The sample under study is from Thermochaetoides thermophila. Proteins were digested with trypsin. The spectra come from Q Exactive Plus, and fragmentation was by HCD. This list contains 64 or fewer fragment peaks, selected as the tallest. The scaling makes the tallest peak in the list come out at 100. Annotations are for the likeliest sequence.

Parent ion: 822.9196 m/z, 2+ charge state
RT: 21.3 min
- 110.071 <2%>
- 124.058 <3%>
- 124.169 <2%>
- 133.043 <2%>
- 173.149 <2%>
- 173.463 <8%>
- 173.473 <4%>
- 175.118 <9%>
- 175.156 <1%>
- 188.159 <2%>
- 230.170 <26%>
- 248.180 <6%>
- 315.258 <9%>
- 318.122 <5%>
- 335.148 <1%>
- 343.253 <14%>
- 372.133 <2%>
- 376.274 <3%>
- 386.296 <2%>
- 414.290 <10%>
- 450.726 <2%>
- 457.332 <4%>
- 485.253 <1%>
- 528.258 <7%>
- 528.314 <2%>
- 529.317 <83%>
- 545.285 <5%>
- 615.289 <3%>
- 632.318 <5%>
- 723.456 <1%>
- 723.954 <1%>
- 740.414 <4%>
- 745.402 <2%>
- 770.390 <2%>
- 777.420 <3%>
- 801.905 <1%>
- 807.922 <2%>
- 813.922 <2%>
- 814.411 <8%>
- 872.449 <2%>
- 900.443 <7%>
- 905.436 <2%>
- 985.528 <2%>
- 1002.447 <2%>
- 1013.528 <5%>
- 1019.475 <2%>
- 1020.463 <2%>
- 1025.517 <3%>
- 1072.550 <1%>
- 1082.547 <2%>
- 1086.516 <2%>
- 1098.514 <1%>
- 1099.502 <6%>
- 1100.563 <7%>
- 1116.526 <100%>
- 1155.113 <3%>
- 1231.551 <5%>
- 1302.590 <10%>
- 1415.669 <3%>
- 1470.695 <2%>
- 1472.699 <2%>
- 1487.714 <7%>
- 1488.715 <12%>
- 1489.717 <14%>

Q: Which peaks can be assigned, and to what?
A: 175.118 y_1; 335.148 y_2; 545.285 y_4; 632.318 y_5; 745.402 y_6; 905.436 y_7; 1019.475 y_8; 1116.526 y_9; 1231.551 y_10; 1302.590 y_11; 343.253 b_1; 414.290 b_2; 529.317 b_3; 740.414 b_5; 900.443 b_6; 1013.528 b_7; 1100.563 b_8; 318.122 y_2-NH3; 528.258 y_4-NH3; 615.289 y_5-NH3; 1002.447 y_8-NH3; 1098.514 y_9-H2O; 1099.502 y_9-NH3; 1082.547 b_8-H2O; 315.258 a_1; 386.296 a_2; 872.449 a_6; 985.528 a_7; 813.922 precursor-H2O^2; 814.411 precursor-NH3^2; 372.133 internal PNC[+57.0215]; 133.043 imm(C(cam)); 230.170 intact tag

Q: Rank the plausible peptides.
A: [+229.1629]-LADPNC[+57.0215]ISPLC[+57.0215]R
Certainty: 0.99

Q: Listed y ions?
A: y1, y2, y4, y5, y6, y7, y8, y9, y10 and y11.

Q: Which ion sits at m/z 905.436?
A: m/z 905.436 is due to y_7, that is, the last 7 residues (CISPLCR), charge 1+.

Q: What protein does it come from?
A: chitinase (CTHT_0037570, G0S7Z7, Chaetomium thermophilum), residues 437 to 448.